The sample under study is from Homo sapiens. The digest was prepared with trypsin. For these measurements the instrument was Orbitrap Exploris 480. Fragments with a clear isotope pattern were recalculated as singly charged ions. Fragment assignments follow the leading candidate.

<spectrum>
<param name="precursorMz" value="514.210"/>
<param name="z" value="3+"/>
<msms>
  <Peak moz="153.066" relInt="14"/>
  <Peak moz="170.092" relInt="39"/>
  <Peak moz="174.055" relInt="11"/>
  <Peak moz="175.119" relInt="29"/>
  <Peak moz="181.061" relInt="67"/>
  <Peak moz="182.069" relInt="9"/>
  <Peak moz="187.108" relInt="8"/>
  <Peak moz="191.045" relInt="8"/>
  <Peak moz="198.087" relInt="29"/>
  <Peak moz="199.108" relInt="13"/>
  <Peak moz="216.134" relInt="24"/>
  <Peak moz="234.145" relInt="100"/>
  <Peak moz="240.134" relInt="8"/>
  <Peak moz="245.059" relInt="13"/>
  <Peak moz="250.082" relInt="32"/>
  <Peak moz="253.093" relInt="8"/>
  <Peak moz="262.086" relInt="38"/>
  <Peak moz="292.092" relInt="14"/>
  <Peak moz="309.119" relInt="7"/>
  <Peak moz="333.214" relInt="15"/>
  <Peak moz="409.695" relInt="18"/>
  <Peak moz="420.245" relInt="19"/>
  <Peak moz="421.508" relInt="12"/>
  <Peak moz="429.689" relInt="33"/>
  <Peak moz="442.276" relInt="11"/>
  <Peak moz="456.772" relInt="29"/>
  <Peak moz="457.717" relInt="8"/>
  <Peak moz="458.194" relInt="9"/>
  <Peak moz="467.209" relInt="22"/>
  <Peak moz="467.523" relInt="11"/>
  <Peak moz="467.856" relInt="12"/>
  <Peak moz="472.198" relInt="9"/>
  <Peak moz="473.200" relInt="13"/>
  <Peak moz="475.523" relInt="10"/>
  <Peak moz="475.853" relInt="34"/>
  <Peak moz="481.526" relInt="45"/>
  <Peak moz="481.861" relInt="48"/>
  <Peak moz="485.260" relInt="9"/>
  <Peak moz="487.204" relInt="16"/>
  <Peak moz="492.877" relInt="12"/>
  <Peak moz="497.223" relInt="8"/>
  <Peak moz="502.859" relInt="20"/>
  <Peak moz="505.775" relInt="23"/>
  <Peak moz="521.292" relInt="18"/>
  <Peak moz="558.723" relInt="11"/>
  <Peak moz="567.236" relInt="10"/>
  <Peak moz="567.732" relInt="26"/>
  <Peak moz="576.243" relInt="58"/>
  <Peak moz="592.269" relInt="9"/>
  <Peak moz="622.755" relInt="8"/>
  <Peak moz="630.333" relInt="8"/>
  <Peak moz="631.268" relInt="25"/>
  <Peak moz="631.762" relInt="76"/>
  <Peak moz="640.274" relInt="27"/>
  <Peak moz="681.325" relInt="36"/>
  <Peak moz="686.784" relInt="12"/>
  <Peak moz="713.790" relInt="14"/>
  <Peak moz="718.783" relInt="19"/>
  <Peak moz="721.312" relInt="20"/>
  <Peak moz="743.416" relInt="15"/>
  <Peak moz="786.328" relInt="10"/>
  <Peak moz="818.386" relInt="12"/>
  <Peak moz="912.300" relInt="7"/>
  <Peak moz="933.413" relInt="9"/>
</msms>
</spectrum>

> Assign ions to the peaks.
y2+ 234.145
y10-NH3++ 631.762
y9++ 576.243
b2+ 262.086
y6+ 681.325
b2-CH4SO+ 198.087
y10++ 640.274
y9-NH3++ 567.732
y10-H2O++ 631.268
y2-H2O+ 216.134
y8++ 467.209
y4+ 420.245
y5+ 521.292
y7++ 409.695
y3+ 333.214
y11++ 713.790
b2-NH3+ 245.059
precursor-CH4SO+++ 492.877
y7+ 818.386
y9-H2O++ 567.236
y8+ 933.413
internal SV 187.108
internal DH 253.093

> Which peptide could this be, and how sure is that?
{"NM[+15.9949]QW[+31.9898]DHC[+57.0215]TSVSK": "high, 90%"}